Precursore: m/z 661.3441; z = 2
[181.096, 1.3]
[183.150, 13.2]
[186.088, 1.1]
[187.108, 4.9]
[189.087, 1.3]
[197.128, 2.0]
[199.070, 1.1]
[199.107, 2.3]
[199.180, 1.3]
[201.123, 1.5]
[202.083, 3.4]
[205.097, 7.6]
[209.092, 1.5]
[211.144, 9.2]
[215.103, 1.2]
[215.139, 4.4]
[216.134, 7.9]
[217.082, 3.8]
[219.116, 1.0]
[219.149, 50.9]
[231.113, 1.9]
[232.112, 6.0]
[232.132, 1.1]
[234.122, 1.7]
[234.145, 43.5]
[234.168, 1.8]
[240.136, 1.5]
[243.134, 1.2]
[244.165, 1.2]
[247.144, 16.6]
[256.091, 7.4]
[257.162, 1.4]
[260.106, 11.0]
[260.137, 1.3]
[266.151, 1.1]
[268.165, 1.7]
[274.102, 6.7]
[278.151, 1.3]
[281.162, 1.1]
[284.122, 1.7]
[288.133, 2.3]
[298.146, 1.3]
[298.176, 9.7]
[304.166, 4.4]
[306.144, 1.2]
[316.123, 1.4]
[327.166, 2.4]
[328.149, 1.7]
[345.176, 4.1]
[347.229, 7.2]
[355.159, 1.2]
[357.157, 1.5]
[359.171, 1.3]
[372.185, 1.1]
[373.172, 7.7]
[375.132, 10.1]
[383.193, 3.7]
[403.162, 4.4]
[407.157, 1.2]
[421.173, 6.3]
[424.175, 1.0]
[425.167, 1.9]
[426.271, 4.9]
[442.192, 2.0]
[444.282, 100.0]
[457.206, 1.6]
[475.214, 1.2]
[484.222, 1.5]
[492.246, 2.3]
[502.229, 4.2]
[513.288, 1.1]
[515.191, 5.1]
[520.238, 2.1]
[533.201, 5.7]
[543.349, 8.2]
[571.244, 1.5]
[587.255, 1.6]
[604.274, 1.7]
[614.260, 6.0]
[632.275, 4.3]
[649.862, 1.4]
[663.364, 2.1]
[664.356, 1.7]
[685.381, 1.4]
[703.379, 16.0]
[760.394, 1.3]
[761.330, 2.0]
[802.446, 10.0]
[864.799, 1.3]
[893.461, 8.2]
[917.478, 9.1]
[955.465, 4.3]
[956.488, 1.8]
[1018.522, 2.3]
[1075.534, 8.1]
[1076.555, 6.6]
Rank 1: VFGTDVC(cam)VPISK (0.99)
Mods: carbamidomethylation on C7
Precursor mass error: -0.9 ppm
Matched intensity: 77%
Backbone bonds with an ion: 9 of 11
Residues whose order the peaks leave open: V1-F2, S11-K12
Annotation: 444.282: y4, 219.149: a2, 234.145: y2, 247.144: b2, 703.379: y6, 183.150: int(PI-CO), 260.106: int(VC(cam)), 375.132: int(DVC(cam)), 802.446: y7, 298.176: int(PIS), 211.144: int(PI), 917.478: y8, 543.349: y5, 1075.534: y10, 216.134: y2-H2O, 373.172: int(GTDV), 205.097: int(FG), 256.091: int(GTD-H2O), 347.229: y3, 274.102: int(GTD), 421.173: int(FGTD), 232.112: int(VC(cam)-CO), 426.271: y4-H2O, 187.108: int(DV-CO), 304.166: b3, 502.229: b5-H2O, 217.082: int(TD), 288.133: int(FGT-H2O), 1018.522: y9, 492.246: a5, 520.238: b5, 197.128: int(VP), 761.330: b7-H2O, 201.123: int(IS), 357.157: int(C(cam)VP), 359.171: int(VC(cam)V), 189.087: int(TD-CO), 306.144: int(FGT), 215.103: int(DV), 199.070: int(TD-H2O)

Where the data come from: Source organism: Leishmania mexicana MHOM/GT/2001/U1103. Sample details: strain: MHOM/GT/2001/U1103 Cas9 T7; material: flagellar skeletons (axonemes) of promastigotes; genotype: parental (Cas9 T7); extract: detergent- and salt-insoluble flagellar skeleton fraction. Peptides were generated by digestion with trypsin. The spectra come from Q Exactive, and fragmentation was by HCD.